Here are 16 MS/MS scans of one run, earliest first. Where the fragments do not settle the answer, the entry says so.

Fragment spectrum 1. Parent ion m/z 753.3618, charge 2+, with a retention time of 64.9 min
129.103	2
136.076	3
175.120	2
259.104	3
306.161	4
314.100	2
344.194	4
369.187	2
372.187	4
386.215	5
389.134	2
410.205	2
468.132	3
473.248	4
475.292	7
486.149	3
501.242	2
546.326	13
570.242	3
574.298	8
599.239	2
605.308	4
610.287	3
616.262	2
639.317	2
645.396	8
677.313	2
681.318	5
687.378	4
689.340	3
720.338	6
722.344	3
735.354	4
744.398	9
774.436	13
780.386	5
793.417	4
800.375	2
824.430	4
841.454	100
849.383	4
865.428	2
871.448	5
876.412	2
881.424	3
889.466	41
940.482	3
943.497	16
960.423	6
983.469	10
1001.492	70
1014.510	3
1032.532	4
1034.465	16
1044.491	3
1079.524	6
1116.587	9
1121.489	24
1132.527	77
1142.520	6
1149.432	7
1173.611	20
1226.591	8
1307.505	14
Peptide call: GSNIMC[+57.0215]PGLTSPGGR with an M+2 precursor [firm, 99%]
Monoisotopic mass: 1502.6970 Da | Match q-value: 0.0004
Assignments: 841.454 y9, 1132.527 y11, 1001.492 y10, 983.469 y10-H2O, 744.398 y8, 574.298 y6, 386.215 y4, 473.248 y5, 372.187 b4, 824.430 y9-NH3, 687.378 y7, 344.194 y7^2+, 259.104 b3, 175.120 y1, 501.242 y10^2+, 369.187 y4-NH3, 389.134 internal MC[+57.0215]P

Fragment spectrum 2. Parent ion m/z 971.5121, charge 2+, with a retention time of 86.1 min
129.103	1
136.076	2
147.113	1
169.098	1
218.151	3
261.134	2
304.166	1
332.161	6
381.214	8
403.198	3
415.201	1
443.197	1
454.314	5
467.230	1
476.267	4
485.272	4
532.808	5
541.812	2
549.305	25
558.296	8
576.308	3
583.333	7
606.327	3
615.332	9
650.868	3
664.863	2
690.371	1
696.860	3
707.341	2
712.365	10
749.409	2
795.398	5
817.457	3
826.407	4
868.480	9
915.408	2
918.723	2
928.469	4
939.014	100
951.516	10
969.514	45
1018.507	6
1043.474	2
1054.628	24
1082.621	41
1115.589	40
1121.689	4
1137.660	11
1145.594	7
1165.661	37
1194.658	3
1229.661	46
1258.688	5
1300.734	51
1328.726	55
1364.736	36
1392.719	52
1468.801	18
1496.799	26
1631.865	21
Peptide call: IAIRPTSETIM[+15.9949]YPAYAK with an M+1 precursor [firm, 99%]
Monoisotopic mass: 1940.0077 Da | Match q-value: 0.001
Assignments: 939.014 precursor-CH4SO^2+, 1328.726 b12-CH4SO, 1392.719 b12, 1229.661 b11, 1082.621 b10, 1165.661 b11-CH4SO, 549.305 y5, 1054.628 a10, 951.516 b9-H2O, 712.365 y6, 868.480 b8, 615.332 b11^2+, 381.214 y3, 332.161 internal YPA, 532.808 b10-H2O^2+, 454.314 b4, 476.267 b9-H2O^2+, 485.272 b9^2+, 696.860 b12^2+, 403.198 internal PAYA, 218.151 y2, 606.327 b11-H2O^2+, 136.076 immonium Y, 541.812 b10^2+, 147.113 y1, 129.103 y1-H2O

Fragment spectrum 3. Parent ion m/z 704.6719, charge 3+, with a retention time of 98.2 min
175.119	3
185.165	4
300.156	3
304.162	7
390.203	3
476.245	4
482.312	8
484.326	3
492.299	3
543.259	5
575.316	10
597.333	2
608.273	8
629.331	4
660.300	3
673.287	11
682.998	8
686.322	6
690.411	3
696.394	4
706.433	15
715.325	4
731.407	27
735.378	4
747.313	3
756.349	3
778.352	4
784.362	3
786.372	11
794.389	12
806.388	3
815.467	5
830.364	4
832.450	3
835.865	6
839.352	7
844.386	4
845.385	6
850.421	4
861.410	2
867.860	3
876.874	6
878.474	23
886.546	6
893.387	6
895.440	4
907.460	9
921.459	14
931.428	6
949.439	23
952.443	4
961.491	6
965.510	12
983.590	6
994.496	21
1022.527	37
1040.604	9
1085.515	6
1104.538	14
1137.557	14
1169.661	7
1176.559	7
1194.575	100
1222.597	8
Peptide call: TREGNDLYHEM[+15.9949]MTTGVIK with an M+1 precursor [speculative, 30%]; TREGNDLYHEMM[+15.9949]TTGVIK with an M+1 precursor [speculative, 25%]
Positional isomers that this scan does not fully resolve.
Assignments under the best match: 731.407 y7-H2O, 949.439 b8, 786.372 b7, 673.287 b6, 682.998 precursor-CH4SO^3+, 608.273 b10^2+, 839.352 b14-H2O^2+, 876.874 b15^2+, 931.428 b8-H2O, 747.313 b12^2+, 867.860 b15-H2O^2+

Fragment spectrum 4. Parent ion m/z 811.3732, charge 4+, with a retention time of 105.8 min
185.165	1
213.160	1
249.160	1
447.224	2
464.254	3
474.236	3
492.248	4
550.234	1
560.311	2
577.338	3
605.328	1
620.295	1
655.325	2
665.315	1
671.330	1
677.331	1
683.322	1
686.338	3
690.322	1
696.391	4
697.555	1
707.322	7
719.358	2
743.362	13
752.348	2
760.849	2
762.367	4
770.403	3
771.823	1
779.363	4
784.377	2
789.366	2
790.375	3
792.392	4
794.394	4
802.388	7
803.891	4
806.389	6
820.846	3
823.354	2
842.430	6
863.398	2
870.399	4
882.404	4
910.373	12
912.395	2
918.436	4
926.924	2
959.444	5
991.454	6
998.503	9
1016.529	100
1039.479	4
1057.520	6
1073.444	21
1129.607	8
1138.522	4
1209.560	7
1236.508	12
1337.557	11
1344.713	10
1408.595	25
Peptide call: DEHEHTYQDKEEVVLWM[+15.9949]NTVGPYHNR [good, 85%]; DEHEHTYQDKEEVVLW[+15.9949]MNTVGPYHNR [speculative, 5%]
Positional isomers that this scan does not fully resolve.
Monoisotopic mass: 3241.4523 Da | Mass error: +3.5 ppm | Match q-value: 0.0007
Assignments under the best match: 743.362 y6, 1057.520 y9, 842.430 y7, 686.338 y5, 820.846 b13^2+, 926.924 b15^2+

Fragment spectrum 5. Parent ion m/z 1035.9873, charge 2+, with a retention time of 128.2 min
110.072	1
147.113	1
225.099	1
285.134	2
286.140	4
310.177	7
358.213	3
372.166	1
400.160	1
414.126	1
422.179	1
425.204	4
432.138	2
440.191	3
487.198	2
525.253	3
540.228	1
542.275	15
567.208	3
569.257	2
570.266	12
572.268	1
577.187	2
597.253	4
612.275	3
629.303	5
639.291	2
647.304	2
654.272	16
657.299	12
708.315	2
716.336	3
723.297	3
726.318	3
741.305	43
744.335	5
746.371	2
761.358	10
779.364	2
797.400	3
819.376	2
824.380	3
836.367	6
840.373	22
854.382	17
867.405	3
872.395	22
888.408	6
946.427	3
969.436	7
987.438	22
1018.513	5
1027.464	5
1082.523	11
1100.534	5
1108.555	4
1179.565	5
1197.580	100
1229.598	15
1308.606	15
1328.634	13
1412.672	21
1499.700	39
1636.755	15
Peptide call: GIDFHSSQPLFVSGGDDYK with an M+2 precursor [firm, 99%]
Monoisotopic mass: 2067.9538 Da | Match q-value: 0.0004
Assignments: 1197.580 y11, 741.305 y7, 1499.700 y14, 872.395 b8, 840.373 y8, 987.438 y9, 1412.672 y13, 854.382 b8-H2O, 654.272 y6, 1308.606 y12-NH3, 1229.598 b11, 542.275 a5, 1636.755 y15, 657.299 b6, 570.266 b5, 1082.523 b10, 310.177 y2, 969.436 b9, 744.335 b7, 1100.534 y10, 1179.565 y11-H2O, 629.303 a6, 425.204 y3, 286.140 b3, 597.253 y5, 723.297 y7-H2O, 726.318 b7-H2O, 358.213 internal PLF, 716.336 a7, 440.191 internal HSSQ, 285.134 internal FH, 639.291 b6-H2O, 225.099 internal HS, 400.160 internal DFH, 540.228 y4, 372.166 internal FHS, 110.072 immonium H, 147.113 y1

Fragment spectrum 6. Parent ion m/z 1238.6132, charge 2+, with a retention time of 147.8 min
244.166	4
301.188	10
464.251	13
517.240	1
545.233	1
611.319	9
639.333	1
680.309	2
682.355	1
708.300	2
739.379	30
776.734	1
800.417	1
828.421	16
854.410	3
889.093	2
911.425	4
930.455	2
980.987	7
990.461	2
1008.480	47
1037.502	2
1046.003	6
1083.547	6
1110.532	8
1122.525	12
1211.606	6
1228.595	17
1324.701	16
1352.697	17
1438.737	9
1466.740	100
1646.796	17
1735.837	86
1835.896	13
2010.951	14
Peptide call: AALEETGRPWQLNPGDGAFYGPK with an M+2 precursor [firm, 99%]
Monoisotopic mass: 2473.2026 Da | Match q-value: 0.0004
Assignments: 1466.740 b13, 1735.837 b16, 1008.480 y10, 739.379 y7, 1646.796 y15, 1228.595 precursor-H2O^2+, 1352.697 b12, 828.421 b8, 1324.701 a12, 2010.951 b19, 464.251 y4, 1122.525 y11, 301.188 y3, 611.319 y5, 1438.737 a13, 980.987 y18^2+, 911.425 y9, 244.166 y2, 854.410 y8, 990.461 y10-H2O, 682.355 y6, 545.233 internal PGDGAF

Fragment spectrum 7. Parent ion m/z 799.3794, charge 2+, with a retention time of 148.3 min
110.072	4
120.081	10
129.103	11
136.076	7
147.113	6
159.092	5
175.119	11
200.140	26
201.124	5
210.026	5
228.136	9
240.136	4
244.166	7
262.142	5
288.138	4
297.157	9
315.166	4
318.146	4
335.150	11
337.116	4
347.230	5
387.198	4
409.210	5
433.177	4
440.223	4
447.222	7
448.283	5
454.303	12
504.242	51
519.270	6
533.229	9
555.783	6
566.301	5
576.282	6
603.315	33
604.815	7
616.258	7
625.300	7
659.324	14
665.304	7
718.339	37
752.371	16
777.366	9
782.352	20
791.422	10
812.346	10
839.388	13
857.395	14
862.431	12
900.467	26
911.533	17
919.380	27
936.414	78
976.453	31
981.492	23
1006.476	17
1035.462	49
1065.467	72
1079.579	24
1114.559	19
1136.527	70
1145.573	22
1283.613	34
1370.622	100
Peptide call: NISFTVW[+31.9898]DVGGQDK [good, 90%]
Monoisotopic mass: 1596.7420 Da | Mass error: +1.4 ppm | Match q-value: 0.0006
Assignments: 1370.622 y12, 936.414 y8, 1136.527 y10, 504.242 y5, 1035.462 y9, 718.339 y7, 1283.613 y11, 603.315 y6, 919.380 y8-NH3, 200.140 a2, 129.103 y1-H2O, 120.081 immonium F, 228.136 b2, 297.157 b3-H2O, 447.222 y4, 147.113 y1, 159.092 immonium W, 262.142 y2, 201.124 internal IS, 315.166 b3, 318.146 internal VW[+31.9898]

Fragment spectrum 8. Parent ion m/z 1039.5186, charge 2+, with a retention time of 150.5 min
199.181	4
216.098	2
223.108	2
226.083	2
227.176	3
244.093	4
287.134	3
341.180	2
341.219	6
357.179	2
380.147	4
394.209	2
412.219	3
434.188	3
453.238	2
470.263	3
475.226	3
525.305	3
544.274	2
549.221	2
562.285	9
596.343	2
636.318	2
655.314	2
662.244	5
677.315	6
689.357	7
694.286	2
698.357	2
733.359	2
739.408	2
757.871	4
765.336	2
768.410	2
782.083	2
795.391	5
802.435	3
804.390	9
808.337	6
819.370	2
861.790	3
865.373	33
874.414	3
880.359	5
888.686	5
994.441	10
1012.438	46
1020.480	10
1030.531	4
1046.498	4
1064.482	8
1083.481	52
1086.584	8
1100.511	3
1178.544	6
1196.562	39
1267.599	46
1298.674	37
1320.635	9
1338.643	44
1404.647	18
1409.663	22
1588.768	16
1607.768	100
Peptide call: IINEPTAAALAFGMDKDDGK with an M+1 precursor [firm, 99%]
Monoisotopic mass: 2076.0198 Da | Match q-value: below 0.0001
Assignments: 1607.768 y16, 1083.481 y10, 1012.438 y9, 1267.599 y12, 1338.643 y13, 1196.562 y11, 865.373 y8, 1409.663 y14, 994.441 y9-H2O, 562.285 y5, 804.390 y16^2+, 1320.635 y13-H2O, 808.337 y7, 341.219 b3, 677.315 y6, 1178.544 y11-H2O, 795.391 y16-H2O^2+, 199.181 a2, 244.093 internal NE, 227.176 b2, 470.263 b4, 412.219 internal PTAAA, 525.305 internal PTAAAL, 434.188 y4, 216.098 internal NE-CO, 341.180 internal PTAA, 357.179 internal INE, 544.274 y5-H2O, 453.238 b4-NH3, 739.408 b7, 226.083 internal NE-H2O

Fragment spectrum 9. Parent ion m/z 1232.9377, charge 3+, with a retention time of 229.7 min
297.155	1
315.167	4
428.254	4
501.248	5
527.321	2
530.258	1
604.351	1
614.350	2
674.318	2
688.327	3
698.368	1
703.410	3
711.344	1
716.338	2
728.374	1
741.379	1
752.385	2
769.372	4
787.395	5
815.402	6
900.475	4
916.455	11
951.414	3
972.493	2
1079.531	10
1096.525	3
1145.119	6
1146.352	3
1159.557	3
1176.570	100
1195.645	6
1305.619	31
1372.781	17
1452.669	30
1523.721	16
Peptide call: NSLLVSPM[+15.9949]PTASTSQILGNNEAFEPYTSNIYYR with an M+3 precursor [fair, 80%]
Assignments: 1176.570 y9, 1305.619 y10, 1452.669 y11, 1523.721 y12, 916.455 y7, 815.402 y6, 501.248 y3, 315.167 b3, 428.254 b4, 1159.557 y9-NH3, 614.350 b6, 527.321 b5, 711.344 y5-NH3, 728.374 y5, 297.155 b3-H2O

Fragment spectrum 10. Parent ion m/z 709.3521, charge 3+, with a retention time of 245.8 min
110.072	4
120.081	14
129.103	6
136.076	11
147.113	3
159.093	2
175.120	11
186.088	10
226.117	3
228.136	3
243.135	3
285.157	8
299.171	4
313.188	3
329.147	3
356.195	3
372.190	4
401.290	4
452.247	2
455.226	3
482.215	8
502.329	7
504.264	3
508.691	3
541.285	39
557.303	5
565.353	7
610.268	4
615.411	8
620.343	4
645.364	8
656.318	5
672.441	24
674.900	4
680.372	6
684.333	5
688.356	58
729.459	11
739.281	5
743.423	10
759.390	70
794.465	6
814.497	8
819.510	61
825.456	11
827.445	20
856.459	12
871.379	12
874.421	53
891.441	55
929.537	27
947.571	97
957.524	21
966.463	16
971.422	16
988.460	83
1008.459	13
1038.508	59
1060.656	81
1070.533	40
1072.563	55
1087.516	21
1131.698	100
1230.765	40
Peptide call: KFANLADMFVNDAFGTAHR with an M+1 precursor [firm, 99%]
Monoisotopic mass: 2124.0211 Da | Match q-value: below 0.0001
Assignments: 988.460 y9, 759.390 y7, 1038.508 b9, 688.356 y6, 891.441 b8, 874.421 y8, 541.285 y5, 1087.516 y10, 971.422 y9-NH3, 120.081 immonium F, 175.120 y1, 645.364 b6, 557.303 b5-NH3, 299.171 internal ANL, 372.190 b7-NH3^2+, 110.072 immonium H, 329.147 internal VND

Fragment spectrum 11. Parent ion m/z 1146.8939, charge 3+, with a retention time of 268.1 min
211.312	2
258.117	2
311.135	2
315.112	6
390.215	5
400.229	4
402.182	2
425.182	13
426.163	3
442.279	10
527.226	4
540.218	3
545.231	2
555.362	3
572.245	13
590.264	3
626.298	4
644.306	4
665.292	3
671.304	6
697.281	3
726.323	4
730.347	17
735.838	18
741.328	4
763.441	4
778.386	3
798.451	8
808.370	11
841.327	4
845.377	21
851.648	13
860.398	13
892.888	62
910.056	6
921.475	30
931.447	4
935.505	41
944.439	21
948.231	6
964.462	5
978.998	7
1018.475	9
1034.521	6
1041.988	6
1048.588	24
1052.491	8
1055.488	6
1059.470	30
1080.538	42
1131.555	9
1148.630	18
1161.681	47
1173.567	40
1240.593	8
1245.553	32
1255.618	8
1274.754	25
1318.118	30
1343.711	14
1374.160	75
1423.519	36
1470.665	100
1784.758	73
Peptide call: EAGANFVIC[+57.0215]QWGFDDEANHLLLHENIPAVR with an M+3 precursor [fair, 80%]; EAGANFVIC[+57.0215]Q[+0.9840]WGFDDEANHLLLHENIPAVR with an M+2 precursor [speculative, 5%]
The 1 Da shift has two readings: isotope or deamidation.
Assignments under the best match: 1374.160 y23^2+, 1161.681 y10, 1080.538 y19^2+, 935.505 y8, 1173.567 y20^2+, 1274.754 y11, 1048.588 y9, 944.439 b9-H2O, 425.182 b5-H2O, 572.245 b6-H2O, 442.279 y4, 798.451 y7, 671.304 b7-H2O, 763.441 y13^2+, 590.264 b6, 555.362 y5, 426.163 b5-NH3, 402.182 internal IC[+57.0215]Q, 311.135 b4-H2O

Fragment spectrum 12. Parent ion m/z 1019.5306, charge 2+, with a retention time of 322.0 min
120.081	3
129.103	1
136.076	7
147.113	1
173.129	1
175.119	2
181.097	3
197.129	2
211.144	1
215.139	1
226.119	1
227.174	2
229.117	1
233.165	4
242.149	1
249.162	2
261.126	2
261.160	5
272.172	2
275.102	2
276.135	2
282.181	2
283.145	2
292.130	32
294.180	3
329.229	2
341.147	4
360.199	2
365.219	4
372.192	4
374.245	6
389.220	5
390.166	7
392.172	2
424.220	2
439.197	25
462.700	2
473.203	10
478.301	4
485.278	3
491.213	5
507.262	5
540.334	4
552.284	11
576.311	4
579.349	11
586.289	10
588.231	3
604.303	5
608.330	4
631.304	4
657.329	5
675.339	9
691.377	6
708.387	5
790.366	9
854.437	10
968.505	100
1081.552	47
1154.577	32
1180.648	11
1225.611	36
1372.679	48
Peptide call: YQFLLFAADPYETIAFK with an M+1 precursor [firm, 99%]
Monoisotopic mass: 2036.0295 Da | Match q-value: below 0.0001
Assignments: 968.505 y8, 1372.679 y12, 1225.611 y11, 1154.577 y10, 292.130 b2, 439.197 b3, 579.349 y5, 552.284 b4, 854.437 y7-NH3, 675.339 internal PYETIA, 390.166 internal PYE, 136.076 immonium Y, 374.245 internal FLL, 691.377 y6-NH3, 261.160 internal FL, 389.220 internal QFL, 708.387 y6, 491.213 internal PYET, 604.303 y11-H2O^2+, 233.165 internal FL-CO, 478.301 y4, 365.219 y3, 120.081 immonium F, 294.180 y2, 275.102 b2-NH3, 261.126 internal PY, 227.174 internal LL, 197.129 internal TI-H2O, 276.135 internal QF, 129.103 y1-H2O, 147.113 y1, 215.139 internal TI

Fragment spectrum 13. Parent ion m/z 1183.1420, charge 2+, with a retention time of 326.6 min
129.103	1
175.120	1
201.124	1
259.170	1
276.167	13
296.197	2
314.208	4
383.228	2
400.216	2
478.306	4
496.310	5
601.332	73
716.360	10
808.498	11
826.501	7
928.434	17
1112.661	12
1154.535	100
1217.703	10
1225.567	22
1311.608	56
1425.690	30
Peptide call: TVLLSIQALLSAPEPDDPLDTR with an M+1 precursor [firm, 99%]
Monoisotopic mass: 2363.2584 Da | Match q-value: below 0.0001
Assignments: 1154.535 y10, 601.332 y5, 1425.690 y13, 1225.567 y11, 928.434 y8, 276.167 y2, 808.498 b8-H2O, 716.360 y6, 826.501 b8, 496.310 b5-H2O, 314.208 b3, 296.197 b3-H2O, 201.124 b2, 175.120 y1

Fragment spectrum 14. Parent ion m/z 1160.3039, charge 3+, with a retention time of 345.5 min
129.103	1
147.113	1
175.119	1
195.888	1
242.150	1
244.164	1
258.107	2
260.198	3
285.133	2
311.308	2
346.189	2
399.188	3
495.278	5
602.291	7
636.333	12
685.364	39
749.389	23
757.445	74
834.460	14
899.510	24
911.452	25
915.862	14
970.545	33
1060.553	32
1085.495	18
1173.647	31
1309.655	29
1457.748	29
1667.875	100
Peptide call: RPATFLNVAADNVAGVTLPIFHISTDPSVDVLK with an M+1 precursor [good, 90%]
Monoisotopic mass: 3476.8668 Da | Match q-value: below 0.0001
Assignments: 1667.875 y15, 757.445 y7, 685.364 b13^2+, 970.545 b9, 1060.553 y10, 1173.647 y11, 1457.748 y13, 899.510 b8, 749.389 b15^2+, 834.460 y15^2+, 399.188 internal DPSV, 260.198 y2, 258.107 internal AAD, 285.133 internal FH, 242.150 internal VAA, 129.103 y1-H2O, 147.113 y1

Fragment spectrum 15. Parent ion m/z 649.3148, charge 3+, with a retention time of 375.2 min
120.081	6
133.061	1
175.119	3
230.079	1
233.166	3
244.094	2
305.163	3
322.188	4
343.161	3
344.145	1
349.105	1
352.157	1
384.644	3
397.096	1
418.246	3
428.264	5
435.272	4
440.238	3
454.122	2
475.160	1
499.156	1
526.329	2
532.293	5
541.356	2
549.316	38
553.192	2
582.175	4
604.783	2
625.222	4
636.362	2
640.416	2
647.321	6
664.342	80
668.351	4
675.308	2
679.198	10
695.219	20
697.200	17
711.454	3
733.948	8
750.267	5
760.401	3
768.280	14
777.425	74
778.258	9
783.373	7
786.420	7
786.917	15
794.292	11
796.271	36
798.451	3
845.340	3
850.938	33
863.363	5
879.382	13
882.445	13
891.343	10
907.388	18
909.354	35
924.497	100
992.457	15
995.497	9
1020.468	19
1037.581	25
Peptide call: DQEGQDVLLFIDNIFR and an aluminium ion in place of three protons (+23.958 Da), position not fixed by the fragments [good, 90%]
Assignments: 924.497 y7, 664.342 y5, 777.425 y6, 549.316 y4, 796.271 b7, 909.354 b8, 1037.581 y8, 697.200 b6, 768.280 a7, 891.343 b8-H2O, 679.198 b6-H2O, 778.258 b7-H2O, 647.321 y5-NH3, 120.081 immonium F, 532.293 y4-NH3, 322.188 y2, 435.272 y3, 582.175 b5, 343.161 internal QDV, 175.119 y1, 760.401 y6-NH3, 305.163 y2-NH3, 418.246 y3-NH3, 244.094 b2, 230.079 internal DN, 397.096 b3

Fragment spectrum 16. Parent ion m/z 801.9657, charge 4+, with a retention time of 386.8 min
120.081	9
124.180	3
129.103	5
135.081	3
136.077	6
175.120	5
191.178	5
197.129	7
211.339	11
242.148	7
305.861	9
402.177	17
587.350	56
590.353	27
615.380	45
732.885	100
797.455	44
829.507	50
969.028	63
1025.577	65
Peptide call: QLC[+57.0215]VAAKPPALHPPLVNELVNLTIALANVK with an M+1 precursor [tentative, 45%]; QLC[+57.0215]VAAKPPALHPPLVN[+0.9840]ELVNLTIALANVK [speculative, 15%]
The 1 Da shift has two readings: isotope or deamidation.
Assignments under the best match: 829.507 y8, 615.380 y6, 402.177 b3, 242.148 b2, 129.103 y1-H2O

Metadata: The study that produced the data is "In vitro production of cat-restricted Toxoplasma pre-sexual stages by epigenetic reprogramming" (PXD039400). The study covers Homo sapiens and Toxoplasma gondii RH. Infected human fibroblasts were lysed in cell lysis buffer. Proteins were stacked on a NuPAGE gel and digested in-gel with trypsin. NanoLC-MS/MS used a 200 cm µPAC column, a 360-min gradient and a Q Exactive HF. Conditions of this sample: strain: RH AP2XII-1 mAID / AP2XI-2 mAID; material: infected human foreskin fibroblast cells; genotype: AP2XII-1 and AP2XI-2 conditional double knockdown (auxin-inducible degron); treatment: indole-3-acetic acid (AP2 depletion); time: 48 h; medium: DMEM with 10% fetal bovine serum. The protease here was trypsin. MS used: Q Exactive HF.